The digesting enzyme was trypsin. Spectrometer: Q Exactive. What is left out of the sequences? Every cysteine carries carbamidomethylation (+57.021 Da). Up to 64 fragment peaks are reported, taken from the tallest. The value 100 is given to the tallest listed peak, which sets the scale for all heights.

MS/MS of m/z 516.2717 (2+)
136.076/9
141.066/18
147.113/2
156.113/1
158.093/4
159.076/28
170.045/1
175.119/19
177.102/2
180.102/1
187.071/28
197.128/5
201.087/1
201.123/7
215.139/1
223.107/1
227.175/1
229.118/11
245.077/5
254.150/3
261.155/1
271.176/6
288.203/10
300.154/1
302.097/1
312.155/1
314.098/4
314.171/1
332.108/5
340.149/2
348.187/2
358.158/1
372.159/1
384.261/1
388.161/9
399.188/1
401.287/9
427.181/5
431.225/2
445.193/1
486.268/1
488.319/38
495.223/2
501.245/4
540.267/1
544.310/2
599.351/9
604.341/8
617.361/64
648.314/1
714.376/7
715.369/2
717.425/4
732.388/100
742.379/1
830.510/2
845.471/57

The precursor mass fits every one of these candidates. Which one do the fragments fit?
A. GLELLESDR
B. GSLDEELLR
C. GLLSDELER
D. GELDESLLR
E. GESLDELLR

Option D: GELDESLLR. How many b and y ions match? 4 for A, 3 for B, 2 for C, 9 for D and 5 for E.

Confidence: 0.99
Assignments: y6 at 732.388; y5 at 617.361; y7 at 845.471; y4 at 488.319; b2 at 187.071; a2 at 159.076; y1 at 175.119; int. LD at 229.118; y2 at 288.203; y5-H2O at 599.351; y3 at 401.287; int. SL at 201.123; y6-H2O at 714.376; y2-NH3 at 271.176; int. DE at 245.077; int. DES at 332.108; int. DES-H2O at 314.098; y1-NH3 at 158.093; int. ELD-H2O at 340.149; y6-NH3 at 715.369; int. LDES at 445.193; y3-NH3 at 384.261; b3 at 300.154; int. ELD at 358.158; int. LL at 227.175